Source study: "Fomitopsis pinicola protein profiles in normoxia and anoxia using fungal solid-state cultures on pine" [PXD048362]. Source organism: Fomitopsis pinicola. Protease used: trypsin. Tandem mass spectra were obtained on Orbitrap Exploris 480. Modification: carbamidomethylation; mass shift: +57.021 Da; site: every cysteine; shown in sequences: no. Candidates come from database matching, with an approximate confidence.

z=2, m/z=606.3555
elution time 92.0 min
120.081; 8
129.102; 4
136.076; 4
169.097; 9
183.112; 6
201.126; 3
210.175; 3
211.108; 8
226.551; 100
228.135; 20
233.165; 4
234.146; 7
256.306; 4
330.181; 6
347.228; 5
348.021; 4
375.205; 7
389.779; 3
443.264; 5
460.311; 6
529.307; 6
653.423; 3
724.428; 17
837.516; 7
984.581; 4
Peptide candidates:
1) LNFIYTLLSK [99%]
Modified residues: none | Elemental formula: C59H94N12O15 | Precursor mass error: +0.2 ppm | Matched intensity: 38%
Peak identities: immonium F 120.081; y1-H2O+ 129.102; immonium Y 136.076; b2-NH3+ 211.108; b2+ 228.135; y2+ 234.146; y3+ 347.228; b3+ 375.205; y4+ 460.311; y6+ 724.428; y7+ 837.516; y8+ 984.581